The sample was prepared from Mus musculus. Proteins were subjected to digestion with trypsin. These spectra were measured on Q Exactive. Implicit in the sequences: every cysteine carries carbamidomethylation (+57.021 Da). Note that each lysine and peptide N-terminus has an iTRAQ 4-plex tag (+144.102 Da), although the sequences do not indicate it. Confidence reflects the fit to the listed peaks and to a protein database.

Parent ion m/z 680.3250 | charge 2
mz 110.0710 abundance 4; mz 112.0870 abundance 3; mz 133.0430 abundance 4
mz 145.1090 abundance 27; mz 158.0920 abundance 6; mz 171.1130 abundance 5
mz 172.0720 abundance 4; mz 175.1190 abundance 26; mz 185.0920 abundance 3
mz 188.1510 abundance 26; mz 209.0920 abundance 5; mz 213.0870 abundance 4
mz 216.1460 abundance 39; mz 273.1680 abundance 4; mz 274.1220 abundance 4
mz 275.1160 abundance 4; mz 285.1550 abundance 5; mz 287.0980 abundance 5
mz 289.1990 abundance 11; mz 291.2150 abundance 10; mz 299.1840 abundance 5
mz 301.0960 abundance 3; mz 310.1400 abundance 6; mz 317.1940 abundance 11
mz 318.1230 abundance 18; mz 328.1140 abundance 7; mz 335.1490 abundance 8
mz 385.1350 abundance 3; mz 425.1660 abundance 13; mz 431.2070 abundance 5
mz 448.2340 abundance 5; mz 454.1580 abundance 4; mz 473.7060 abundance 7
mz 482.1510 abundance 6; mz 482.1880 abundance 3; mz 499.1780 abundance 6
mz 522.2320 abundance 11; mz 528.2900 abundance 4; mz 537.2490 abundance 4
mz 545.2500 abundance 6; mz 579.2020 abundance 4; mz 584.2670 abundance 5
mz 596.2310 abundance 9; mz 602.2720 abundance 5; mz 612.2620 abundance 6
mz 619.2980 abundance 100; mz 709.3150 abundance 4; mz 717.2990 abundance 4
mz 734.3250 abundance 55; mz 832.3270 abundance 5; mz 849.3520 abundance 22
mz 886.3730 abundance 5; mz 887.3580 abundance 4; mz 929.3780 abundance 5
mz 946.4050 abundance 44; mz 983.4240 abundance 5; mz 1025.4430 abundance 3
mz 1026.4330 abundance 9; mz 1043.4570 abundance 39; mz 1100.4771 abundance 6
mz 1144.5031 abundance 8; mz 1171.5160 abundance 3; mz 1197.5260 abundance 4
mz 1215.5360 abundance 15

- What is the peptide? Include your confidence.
  ATPPDDGNLCR
Conf.: confident, 99%
Next best: none found

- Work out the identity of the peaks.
  175.1190 -> y1, 335.1490 -> y2, 448.2340 -> y3, 619.2980 -> y5, 734.3250 -> y6, 849.3520 -> y7, 946.4050 -> y8, 473.7060 -> y8++, 1043.4570 -> y9, 522.2320 -> y9++, 1144.5031 -> y10, 216.1460 -> b1, 317.1940 -> b2, 158.0920 -> y1-NH3, 318.1230 -> y2-NH3, 431.2070 -> y3-NH3, 545.2500 -> y4-NH3, 602.2720 -> y5-NH3, 717.2990 -> y6-NH3, 832.3270 -> y7-NH3, 929.3780 -> y8-NH3, 1025.4430 -> y9-H2O, 1026.4330 -> y9-NH3, 299.1840 -> b2-H2O, 188.1510 -> a1, 289.1990 -> a2, 172.0720 -> int(GN), 185.0920 -> int(PD-CO), 213.0870 -> int(PD), 274.1220 -> int(LC), 285.1550 -> int(GNL), 287.0980 -> int(DGN), 310.1400 -> int(PPD), 328.1140 -> int(PDD), 385.1350 -> int(PDDG), 425.1660 -> int(PPDD), 482.1880 -> int(PPDDG), 499.1780 -> int(PDDGN), 596.2310 -> int(PPDDGN), 612.2620 -> int(PDDGNL), 112.0870 -> imm. R-NH3, 133.0430 -> imm. C(cam), 145.1090 -> cleaved tag

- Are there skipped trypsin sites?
  No, none.